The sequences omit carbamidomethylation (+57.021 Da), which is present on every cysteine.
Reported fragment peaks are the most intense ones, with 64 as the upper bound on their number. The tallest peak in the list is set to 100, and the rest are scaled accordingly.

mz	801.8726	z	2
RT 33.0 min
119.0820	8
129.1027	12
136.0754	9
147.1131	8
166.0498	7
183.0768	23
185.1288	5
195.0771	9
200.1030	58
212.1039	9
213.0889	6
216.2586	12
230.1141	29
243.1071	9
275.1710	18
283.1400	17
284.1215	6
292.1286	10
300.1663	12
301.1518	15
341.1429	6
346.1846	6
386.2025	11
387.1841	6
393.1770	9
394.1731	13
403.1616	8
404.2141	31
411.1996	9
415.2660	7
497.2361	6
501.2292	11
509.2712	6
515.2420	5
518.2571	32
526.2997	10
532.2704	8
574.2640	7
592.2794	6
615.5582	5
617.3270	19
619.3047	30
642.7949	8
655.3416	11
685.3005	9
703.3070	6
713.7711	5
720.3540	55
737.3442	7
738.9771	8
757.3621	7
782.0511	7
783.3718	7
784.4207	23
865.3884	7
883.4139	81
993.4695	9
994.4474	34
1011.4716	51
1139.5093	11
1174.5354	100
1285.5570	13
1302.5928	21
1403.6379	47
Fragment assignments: {"147.11": "y1 +K", "275.17": "y3 +GA", "404.21": "y4 +E", "532.27": "y5 +Q", "619.30": "y6 +S", "720.35": "y7 +T", "883.41": "y8 +Y", "1011.47": "y9 +Q", "1174.54": "y10 +Y", "1302.59": "y11 +Q", "1403.64": "y12 +T", "200.10": "b2 +AQ", "301.15": "b3 +T", "592.28": "b5 +QY", "129.10": "y1-H2O", "386.20": "y4-H2O", "387.18": "y4-NH3", "515.24": "y5-NH3", "993.47": "y9-H2O", "994.45": "y9-NH3", "497.24": "y9-H2O++", "1285.56": "y11-NH3", "642.79": "y11-H2O++", "183.08": "b2-NH3", "283.14": "b3-H2O", "284.12": "b3-NH3", "411.20": "b4-H2O", "574.26": "b5-H2O", "703.31": "b6-NH3", "865.39": "b7-H2O", "212.10": "int(QT-H2O)", "230.11": "int(QT)", "292.13": "int(QY)", "393.18": "int(TQY)", "136.08": "imm(Y)"}
Interpretation: AQTQYQYTSQEGAK
Certainty: confident, 99%
PTMs: none
Chemical formula: C68H103N19O26
Precursor mass error: -0.9 ppm
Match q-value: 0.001
Source protein: OprO/OprP family protein (PBR_2217, D8DWY9)
Location: 36-49
Species: Segatella baroniae
Specificity: one end was not made by the enzyme
Order taken from the database: A1-Q2, G12-A13

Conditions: This sample is of Segatella baroniae B14 origin. Recorded for this sample: strain: B14; material: cells; medium: M2-B. Proteolysis: trypsin. For these measurements the instrument was Q Exactive HF and fragmentation was done by HCD.